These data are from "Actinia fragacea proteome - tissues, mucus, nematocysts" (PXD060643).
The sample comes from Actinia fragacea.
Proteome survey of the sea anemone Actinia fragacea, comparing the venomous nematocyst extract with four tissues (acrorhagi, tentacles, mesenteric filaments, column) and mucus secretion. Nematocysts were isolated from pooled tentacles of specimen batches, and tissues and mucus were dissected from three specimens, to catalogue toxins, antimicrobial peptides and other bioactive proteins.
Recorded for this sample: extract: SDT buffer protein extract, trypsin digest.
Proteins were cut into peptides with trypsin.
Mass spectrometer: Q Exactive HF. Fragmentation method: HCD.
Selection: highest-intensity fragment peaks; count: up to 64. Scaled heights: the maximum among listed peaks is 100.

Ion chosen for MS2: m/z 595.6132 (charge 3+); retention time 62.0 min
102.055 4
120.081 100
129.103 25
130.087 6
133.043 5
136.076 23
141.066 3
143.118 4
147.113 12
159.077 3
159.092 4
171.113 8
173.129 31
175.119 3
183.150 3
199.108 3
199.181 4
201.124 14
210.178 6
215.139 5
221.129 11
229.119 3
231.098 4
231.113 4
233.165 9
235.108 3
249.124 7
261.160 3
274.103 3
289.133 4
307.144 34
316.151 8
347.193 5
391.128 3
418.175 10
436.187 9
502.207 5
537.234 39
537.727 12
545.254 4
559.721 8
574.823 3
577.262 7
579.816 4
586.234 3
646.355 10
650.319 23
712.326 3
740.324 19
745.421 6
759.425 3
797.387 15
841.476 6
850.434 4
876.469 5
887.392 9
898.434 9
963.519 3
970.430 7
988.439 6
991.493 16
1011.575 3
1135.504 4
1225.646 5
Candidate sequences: {"KFGDEYFTFITEC[+57.0215]K": "secure, 99%"}
Mods: carbamidomethylation on C13
Chemical formula: C83H117N17O25S
Mass error: +2.8 ppm
Intensity explained: 67%
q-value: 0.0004
From protein: T-complex protein 1 subunit gamma (LOC116306122, A0A6P8IY04)
Protein positions: 351-364
Termini: one end was not made by the enzyme
Ions assigned:
y(1) 147.11
y(2) 307.14
y(3) 436.19
y(4) 537.23
y(5) 650.32
y(6) 797.39
y(7) 898.43
b(5) 577.26
b(5)++ 289.13
b(6) 740.32
b(7) 887.39
b(8) 988.44
b(9) 1135.50
y(1)-H2O 129.10
y(1)-NH3 130.09
y(3)-H2O 418.18
b(8)-H2O 970.43
a(6) 712.33
internal IT 215.14
internal FT-CO 221.13
internal TE 231.10
internal FT-H2O 231.11
internal FI-CO 233.17
internal FT 249.12
internal FI 261.16
internal TEC[+57.0215] 391.13
Imm-E 102.06
Imm-F 120.08
Imm-C(cam) 133.04
Imm-Y 136.08